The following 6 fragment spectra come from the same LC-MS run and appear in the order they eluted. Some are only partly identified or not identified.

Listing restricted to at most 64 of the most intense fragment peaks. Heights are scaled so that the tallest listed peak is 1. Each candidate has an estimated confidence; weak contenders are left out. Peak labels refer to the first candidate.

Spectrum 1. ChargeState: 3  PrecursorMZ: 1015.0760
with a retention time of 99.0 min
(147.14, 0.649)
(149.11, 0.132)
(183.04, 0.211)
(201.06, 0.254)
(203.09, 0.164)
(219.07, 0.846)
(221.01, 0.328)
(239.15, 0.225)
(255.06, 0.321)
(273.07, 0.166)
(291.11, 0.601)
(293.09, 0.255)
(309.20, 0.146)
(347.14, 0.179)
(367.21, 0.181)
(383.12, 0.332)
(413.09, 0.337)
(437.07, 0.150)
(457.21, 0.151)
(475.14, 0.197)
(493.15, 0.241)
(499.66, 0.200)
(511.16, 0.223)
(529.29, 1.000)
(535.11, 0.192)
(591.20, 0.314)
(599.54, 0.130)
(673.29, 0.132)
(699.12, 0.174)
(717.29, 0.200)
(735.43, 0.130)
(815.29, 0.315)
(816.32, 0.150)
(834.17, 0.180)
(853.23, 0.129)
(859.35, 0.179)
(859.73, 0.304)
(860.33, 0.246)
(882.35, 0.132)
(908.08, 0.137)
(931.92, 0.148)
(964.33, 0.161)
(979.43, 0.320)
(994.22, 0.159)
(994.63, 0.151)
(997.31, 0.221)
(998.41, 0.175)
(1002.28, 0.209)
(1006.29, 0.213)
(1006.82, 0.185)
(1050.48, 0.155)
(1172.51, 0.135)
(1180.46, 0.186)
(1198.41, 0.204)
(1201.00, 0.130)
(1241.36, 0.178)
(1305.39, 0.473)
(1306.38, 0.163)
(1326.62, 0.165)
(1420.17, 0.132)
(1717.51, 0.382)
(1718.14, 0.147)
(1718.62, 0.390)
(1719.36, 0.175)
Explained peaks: y1 (147.14), y7 (815.29), y11 (1305.39), y15 (1717.51), y15 2+ (859.73), b2 (293.09), b8 2+ (499.66), b10 (1198.41), b11 (1326.62), b20 2+ (1172.51), y4-NH3 (511.16), b10-H2O (1180.46), y7 iso1 (816.32), y11 iso1 (1306.38)
Candidate: M(diox)EKGEPYMSIQPAEDPDDYDDGFSM(ox)K
ID confidence: 25%
Other candidates: MEKGEPYM(diox)SIQPAEDPDDYDDGFSM(ox)K 10%
The site of the modification is ambiguous.

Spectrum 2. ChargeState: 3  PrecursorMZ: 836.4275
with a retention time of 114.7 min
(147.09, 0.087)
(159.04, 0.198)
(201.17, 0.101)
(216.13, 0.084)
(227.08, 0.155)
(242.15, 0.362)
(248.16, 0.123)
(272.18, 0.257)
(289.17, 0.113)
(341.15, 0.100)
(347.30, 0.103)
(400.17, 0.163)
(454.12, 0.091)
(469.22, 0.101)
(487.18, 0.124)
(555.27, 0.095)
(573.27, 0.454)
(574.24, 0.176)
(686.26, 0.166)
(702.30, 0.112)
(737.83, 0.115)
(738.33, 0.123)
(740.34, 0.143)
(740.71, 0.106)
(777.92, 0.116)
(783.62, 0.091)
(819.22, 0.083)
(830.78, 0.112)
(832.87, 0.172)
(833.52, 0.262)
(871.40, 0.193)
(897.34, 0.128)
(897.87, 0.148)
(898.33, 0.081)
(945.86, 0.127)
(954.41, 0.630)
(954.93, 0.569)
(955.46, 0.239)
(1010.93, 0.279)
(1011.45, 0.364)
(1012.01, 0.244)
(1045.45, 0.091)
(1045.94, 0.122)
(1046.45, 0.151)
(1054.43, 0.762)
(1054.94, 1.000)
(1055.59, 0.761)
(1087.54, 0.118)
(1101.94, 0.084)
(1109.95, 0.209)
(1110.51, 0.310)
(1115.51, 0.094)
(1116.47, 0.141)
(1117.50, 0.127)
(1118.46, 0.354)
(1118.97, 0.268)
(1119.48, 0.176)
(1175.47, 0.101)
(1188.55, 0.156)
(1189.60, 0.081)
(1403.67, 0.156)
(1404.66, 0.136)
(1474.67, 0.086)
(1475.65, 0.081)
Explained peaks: y1 (147.09), y2 (248.16), y3 (347.30), y5 (573.27), y8 (871.40), y10 (1087.54), y11 (1188.55), y13 (1403.67), y14 (1474.67), y14 2+ (738.33), y15 2+ (832.87), y16 2+ (897.87), y17 2+ (954.41), y18 2+ (1011.45), y19 2+ (1054.94), y20 2+ (1118.46), y21 2+ (1175.47), b2 (159.04), b3 (272.18), b4 (400.17), b5 (487.18), y5-H2O (555.27), y19-H2O 2+ (1045.45), b5-H2O (469.22), y6 or a7 (686.26), y5 iso1 (574.24), y11 iso1 (1189.60), y13 iso1 (1404.66), y14 iso1 (1475.65)
Candidate: SALQSINEW(kyn)ASQTTDGKLPEVTK
ID confidence: 90%
Intensity explained: 46%; Bonds covered: 16 of 22; Protein: Serpin H1 (Serpinh1, P19324); Position in protein: 167-189; Organism: Mus musculus

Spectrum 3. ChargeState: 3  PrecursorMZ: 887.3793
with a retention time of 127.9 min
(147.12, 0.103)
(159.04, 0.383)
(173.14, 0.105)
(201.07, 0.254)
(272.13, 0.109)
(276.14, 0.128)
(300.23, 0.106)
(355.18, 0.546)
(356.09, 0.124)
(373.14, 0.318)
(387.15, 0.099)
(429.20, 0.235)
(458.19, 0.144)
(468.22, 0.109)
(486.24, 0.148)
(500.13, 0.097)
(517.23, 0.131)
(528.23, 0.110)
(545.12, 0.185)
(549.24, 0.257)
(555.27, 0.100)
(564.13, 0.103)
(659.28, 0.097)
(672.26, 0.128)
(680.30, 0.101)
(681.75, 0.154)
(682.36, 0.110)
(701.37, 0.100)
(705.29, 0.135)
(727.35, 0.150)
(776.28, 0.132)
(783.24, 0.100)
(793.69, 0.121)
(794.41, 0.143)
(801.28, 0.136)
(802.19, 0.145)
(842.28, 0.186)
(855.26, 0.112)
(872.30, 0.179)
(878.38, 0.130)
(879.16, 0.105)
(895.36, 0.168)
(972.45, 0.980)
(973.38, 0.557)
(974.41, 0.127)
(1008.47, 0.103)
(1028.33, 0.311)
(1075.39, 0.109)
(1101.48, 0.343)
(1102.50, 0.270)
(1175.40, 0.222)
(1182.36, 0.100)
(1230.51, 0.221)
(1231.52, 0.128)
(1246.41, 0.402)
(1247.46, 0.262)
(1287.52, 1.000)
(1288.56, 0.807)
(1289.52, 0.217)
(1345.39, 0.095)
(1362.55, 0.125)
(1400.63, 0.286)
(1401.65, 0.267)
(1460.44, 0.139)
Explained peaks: y1 (147.12), y4 (545.12), y9 (1075.39), y14 2+ (783.24), y21 2+ (1230.51), b2 (201.07), y4-NH3 (528.23), a2 (173.14), y5 or b6 (659.28), W immonium (159.04)
Candidate: AEELESFC(cam)EGGM(ox)LDSDTLNPDWK via the M+1 peak
ID confidence: 30%

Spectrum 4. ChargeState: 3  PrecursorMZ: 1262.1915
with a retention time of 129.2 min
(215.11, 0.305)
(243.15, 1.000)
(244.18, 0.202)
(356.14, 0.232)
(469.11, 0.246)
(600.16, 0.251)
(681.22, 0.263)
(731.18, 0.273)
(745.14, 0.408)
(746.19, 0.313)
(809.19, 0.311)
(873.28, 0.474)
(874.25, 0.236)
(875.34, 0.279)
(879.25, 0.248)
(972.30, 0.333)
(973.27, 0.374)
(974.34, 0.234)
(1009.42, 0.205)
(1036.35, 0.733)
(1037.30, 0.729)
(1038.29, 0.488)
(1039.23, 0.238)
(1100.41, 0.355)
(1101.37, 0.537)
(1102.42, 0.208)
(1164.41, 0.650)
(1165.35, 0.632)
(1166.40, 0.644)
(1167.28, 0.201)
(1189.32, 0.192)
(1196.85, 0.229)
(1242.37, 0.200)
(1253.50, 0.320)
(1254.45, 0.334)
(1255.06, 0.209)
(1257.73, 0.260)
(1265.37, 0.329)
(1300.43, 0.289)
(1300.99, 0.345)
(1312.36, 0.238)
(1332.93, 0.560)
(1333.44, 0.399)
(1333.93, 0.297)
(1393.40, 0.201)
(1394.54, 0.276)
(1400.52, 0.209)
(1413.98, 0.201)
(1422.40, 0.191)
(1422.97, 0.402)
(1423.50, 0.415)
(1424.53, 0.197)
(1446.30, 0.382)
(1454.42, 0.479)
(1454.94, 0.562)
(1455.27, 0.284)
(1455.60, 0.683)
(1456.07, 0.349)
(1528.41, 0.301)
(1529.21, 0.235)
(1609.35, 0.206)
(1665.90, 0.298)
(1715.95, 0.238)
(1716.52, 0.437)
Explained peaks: y3 (469.11), y5 (745.14), y6 (873.28), y7 (1036.35), y8 (1164.41), y17 2+ (1100.41), y23 2+ (1454.42), b2 (243.15), b3 (356.14), b6 (731.18), b16 2+ (973.27), b20 2+ (1196.85), a2 (215.11), y6 iso1 (874.25)
Candidate: LEITNC(cam)FPFPQHTEDDADFDEVQYQM(ox)EM(diox)MR
ID confidence: 20%
Other candidates: LEITNC(cam)FPFPQHTEDDADFDEVQYQM(ox)EMM(diox)R 15%
The site of the modification is ambiguous.

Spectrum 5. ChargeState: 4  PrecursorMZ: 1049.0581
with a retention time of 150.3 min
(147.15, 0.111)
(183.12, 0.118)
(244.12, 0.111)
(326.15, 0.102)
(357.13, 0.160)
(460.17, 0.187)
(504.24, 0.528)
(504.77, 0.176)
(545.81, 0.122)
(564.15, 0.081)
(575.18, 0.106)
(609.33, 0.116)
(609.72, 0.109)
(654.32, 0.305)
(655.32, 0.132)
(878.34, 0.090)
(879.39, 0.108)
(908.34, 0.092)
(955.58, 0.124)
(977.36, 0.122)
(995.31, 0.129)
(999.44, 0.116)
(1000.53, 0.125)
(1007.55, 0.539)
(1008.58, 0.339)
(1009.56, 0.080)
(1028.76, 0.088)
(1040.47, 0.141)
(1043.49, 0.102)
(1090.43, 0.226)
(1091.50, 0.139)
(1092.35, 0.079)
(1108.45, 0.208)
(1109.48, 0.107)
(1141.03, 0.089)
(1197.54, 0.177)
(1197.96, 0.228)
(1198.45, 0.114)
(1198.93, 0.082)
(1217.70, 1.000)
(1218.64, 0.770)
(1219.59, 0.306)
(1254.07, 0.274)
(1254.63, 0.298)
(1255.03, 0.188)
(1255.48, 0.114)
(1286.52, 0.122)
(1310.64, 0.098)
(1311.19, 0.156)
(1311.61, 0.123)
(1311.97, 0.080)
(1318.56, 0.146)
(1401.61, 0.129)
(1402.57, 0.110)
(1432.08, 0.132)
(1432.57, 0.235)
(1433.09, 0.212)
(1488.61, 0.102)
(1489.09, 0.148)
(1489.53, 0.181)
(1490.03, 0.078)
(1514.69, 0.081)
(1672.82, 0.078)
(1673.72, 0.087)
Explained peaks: y1 (147.15), y4 (460.17), y6 (654.32), y10 (1007.55), y10 2+ (504.24), y12 (1217.70), y12 2+ (609.33), b8 (908.34), b9 (995.31), b10 (1108.45), b12 (1318.56), b19 2+ (1040.47), b21 2+ (1141.03), b22 2+ (1197.96), b23 2+ (1254.07), b24 2+ (1310.64), b26 2+ (1432.57), b27 2+ (1489.09), b9-H2O (977.36), b10-H2O (1090.43), y6 iso1 (655.32), y10 iso1 (1008.58), b10-H2O iso1 (1091.50), b10 iso1 (1109.48), y12 iso1 (1218.64)
Candidate: N(deam)AQHVEVESIPLPDM(ox)PHAPSNILIQDIPLPGAQPPSILK
ID confidence: 50%
Other candidates: NAQ(deam)HVEVESIPLPDM(ox)PHAPSNILIQDIPLPGAQPPSILK 20%
The site of the modification is ambiguous.

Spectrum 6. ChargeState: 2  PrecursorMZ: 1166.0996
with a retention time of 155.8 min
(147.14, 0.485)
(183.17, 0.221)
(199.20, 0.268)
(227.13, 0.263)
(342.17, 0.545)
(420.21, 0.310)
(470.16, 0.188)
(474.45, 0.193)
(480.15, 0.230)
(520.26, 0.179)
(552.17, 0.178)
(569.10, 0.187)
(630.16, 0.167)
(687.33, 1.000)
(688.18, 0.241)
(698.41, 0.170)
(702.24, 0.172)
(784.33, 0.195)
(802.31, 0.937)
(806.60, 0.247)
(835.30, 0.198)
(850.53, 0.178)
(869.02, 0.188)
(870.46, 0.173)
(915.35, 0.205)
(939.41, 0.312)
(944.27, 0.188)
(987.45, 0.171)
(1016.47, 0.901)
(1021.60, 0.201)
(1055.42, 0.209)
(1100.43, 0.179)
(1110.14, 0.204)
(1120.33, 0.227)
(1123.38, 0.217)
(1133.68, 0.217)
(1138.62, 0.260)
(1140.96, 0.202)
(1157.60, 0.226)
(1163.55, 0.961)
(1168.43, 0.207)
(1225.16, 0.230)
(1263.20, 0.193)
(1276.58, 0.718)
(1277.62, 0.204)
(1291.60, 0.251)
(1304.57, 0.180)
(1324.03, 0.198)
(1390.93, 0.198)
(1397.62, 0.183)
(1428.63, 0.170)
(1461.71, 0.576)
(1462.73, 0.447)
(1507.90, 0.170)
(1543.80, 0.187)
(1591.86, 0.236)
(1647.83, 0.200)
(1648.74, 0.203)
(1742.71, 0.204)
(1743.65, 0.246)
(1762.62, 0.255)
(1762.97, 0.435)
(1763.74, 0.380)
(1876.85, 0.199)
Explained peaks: y1 (147.14), y3 (420.21), y6 (687.33), y7 (802.31), y8 (915.35), y9 (1016.47), y10 (1163.55), y11 (1276.58), y13 (1461.71), y15 (1647.83), y16 (1762.97), y17 (1876.85), y17 2+ (939.41), b2 (227.13), b3 (342.17), b8 (870.46), b10 (1055.42), b11 (1168.43), y7-H2O (784.33), b5-NH3 (552.17), a2 (199.20), y6 iso1 (688.18), y11 iso1 (1277.62), y13 iso1 (1462.73), y15 iso1 (1648.74)
Candidate: LIDLNN(deam)GEGQIFTIDGPLC(cam)LK
ID confidence: 80%
Other candidates: LIDLNNGEGQ(deam)IFTIDGPLC(cam)LK 5%
The site of the modification is ambiguous.
Protein: Integrator complex subunit 14 (Ints14, Q8R3P6); Position in protein: 175-195; Organism: Mus musculus

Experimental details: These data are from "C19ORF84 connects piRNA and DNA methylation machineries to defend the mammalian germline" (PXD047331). The sample material stems from Mus musculus. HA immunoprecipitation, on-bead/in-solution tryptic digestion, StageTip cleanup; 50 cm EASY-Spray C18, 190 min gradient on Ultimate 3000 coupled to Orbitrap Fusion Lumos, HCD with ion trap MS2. enzyme=trypsin. The instrument was Orbitrap Fusion Lumos, and the fragmentation method was HCD. MS2 resolution: low (0.5 m/z tolerance).